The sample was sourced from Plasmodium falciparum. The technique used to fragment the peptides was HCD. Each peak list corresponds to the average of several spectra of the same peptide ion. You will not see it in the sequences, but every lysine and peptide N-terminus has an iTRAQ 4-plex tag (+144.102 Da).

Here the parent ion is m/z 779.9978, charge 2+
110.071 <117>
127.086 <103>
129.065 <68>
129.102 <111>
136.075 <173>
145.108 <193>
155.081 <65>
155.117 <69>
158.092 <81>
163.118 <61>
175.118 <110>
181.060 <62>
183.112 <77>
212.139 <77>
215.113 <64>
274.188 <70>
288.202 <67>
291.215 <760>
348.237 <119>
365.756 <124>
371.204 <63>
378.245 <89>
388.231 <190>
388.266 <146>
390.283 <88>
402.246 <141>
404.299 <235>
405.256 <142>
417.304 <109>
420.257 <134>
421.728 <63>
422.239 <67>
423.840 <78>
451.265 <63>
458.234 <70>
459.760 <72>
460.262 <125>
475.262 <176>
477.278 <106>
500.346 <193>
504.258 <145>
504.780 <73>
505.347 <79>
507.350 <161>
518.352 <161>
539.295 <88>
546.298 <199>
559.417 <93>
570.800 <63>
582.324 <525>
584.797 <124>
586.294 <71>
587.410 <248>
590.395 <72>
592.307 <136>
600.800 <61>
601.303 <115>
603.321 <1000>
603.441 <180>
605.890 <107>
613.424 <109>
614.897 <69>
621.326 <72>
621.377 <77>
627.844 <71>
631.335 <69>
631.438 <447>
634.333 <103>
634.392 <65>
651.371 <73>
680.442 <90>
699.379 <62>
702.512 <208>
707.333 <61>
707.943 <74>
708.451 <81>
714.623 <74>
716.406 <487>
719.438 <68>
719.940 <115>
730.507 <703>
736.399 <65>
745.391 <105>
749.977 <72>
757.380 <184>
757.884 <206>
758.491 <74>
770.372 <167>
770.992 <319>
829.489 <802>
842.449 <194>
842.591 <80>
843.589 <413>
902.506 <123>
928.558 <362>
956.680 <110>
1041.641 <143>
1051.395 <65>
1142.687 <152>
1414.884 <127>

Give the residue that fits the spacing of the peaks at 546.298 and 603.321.
Difference 57.023, in line with glycine (G) (residue mass 57.021).

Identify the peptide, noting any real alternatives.
KTLVLIGASGVGR
How sure: 0.99

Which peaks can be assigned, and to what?
603.321 (y7) | 829.489 (y9) | 730.507 (b4) | 716.406 (y8) | 631.438 (b3) | 843.589 (b5) | 928.558 (y10) | 770.992 (parent-18(2+)) | 702.512 (a4) | 546.298 (y6) | 500.346 (b2-18) | 145.108 (tag ion) | 388.231 (y4) | 603.441 (a3) | 475.262 (y5) | 507.350 (b7(2+)) | 518.352 (b2) | 1142.687 (y12) | 1041.641 (y11) | 175.118 (y1) | 956.680 (b6) | 613.424 (b3-18) | 417.304 (b1) | 605.890 (b10-18(2+)) | 158.092 (y1-17) | 586.294 (y7-17) | 458.234 (y5-17) | 614.897 (b10(2+)) | 129.065 (int(GA)) | 215.113 (y2-17) | 371.204 (y4-17) | 699.379 (y8-17)

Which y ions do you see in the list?
y1, y4, y5, y6, y7, y8, y9, y10, y11 and y12.

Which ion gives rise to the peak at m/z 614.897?
mz=614.897; ion=b10(2+); description=the first 10 residues (KTLVLIGASG), charge 2+

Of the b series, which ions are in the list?
b1, b2, b3, b4, b5, b6, b7 and b10.